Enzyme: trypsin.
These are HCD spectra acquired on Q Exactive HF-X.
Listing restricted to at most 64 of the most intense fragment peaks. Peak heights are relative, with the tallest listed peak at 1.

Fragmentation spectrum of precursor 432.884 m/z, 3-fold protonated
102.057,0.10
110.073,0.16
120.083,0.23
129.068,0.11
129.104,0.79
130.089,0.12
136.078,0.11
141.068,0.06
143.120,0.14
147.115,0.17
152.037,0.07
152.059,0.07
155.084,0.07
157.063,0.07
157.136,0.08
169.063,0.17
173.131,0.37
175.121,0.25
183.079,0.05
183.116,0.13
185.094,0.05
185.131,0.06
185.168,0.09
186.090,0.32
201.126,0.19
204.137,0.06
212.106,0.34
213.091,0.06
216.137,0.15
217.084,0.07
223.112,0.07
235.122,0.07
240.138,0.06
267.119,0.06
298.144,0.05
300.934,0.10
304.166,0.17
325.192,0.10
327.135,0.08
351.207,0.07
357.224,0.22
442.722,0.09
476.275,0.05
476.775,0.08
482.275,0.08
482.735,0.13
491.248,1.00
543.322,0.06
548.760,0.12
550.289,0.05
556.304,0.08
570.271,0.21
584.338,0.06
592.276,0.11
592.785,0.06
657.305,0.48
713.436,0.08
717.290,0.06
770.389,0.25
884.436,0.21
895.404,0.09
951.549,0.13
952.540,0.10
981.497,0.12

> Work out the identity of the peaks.
y1: 175.121
y2: 304.166
y4: 570.271
y5: 657.305
y6: 770.389
y7: 884.436
y7(2+): 442.722
y8: 981.497
y8(2+): 491.248
y9(2+): 548.760
y10(2+): 592.276
b2: 201.126
y8-NH3(2+): 482.735
b2-H2O: 183.116
b3-H2O: 298.144
a2: 173.131
int. DP-CO: 185.094
int. PN: 212.106
int. DP: 213.091
int. PNL: 325.192
int. DPN: 327.135
Imm-E: 102.057
Imm-H: 110.073

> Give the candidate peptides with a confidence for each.
LSDPNLSHEER, probability 0.99

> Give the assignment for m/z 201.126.
Ion: b2. m/z: 201.126. Corresponds to the first 2 residues (LS), charge 1+.

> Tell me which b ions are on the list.
b2.

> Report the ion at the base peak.
m/z 491.248 is labelled y8(2+), which refers to the last 8 residues (PNLSHEER), charge 2+.